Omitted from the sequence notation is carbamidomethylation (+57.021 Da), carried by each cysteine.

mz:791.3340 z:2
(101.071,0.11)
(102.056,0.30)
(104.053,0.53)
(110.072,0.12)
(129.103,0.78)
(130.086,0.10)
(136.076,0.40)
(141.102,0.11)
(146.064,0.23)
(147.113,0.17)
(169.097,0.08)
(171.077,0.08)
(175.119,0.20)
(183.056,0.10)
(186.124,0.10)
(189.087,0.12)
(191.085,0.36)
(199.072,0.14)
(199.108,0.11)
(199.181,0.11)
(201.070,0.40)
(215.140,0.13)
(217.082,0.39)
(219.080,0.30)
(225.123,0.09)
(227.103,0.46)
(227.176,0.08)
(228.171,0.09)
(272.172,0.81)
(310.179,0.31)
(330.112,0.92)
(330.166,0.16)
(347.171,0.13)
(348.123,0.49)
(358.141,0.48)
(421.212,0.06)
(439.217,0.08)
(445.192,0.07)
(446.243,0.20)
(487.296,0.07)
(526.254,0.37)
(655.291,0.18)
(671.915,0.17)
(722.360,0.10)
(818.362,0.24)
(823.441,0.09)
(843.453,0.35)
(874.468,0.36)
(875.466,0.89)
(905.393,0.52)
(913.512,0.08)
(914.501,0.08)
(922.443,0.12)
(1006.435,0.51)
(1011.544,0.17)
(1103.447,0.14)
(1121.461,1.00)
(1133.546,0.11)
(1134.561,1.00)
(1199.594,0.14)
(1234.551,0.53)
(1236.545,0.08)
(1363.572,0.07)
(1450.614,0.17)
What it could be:
#1 MSELDTSYESEYK | 99%
Mods: none | Monoisotopic mass: 1580.6552 Da | Mass error: -1.1 ppm | Bond coverage: 12 of 12 | Protein match: non-specific serine/threonine protein kinase (Tb05.26K5.430, Q57ZV8) | Location: 305-317 | Precursor neutral mass: 1580.653 Da | Residues whose order the peaks leave open: none
Matched peaks: E immonium 102.056 | M immonium 104.053 | y1-H2O+ 129.103 | y1-NH3+ 130.086 | Y immonium 136.076 | y1+ 147.113 | int(TS-H2O) 171.077 | int(TS) 189.087 | a2+ 191.085 | int(SE-H2O) 199.072 | b2-H2O+ 201.070 | int(SE) 217.082 | b2+ 219.080 | y2+ 310.179 | b3-H2O+ 330.112 | int(SEL) 330.166 | b3+ 348.123 | y3-H2O+ 421.212 | y3+ 439.217 | int(SELD) 445.192 | y4+ 526.254 | y5+ 655.291 | y6+ 818.362 | y7+ 905.393 | y8+ 1006.435 | y9-H2O+ 1103.447 | y9+ 1121.461 | y10+ 1234.551 | y11+ 1363.572 | y12+ 1450.614

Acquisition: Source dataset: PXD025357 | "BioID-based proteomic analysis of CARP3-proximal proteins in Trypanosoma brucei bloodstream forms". organism=Trypanosoma brucei. Sample conditions: material: cells; time: bloodstream form. Enzymatic digestion was performed using trypsin. Instrument for these spectra: Q Exactive. Note that fragments of known charge are reported as if singly charged.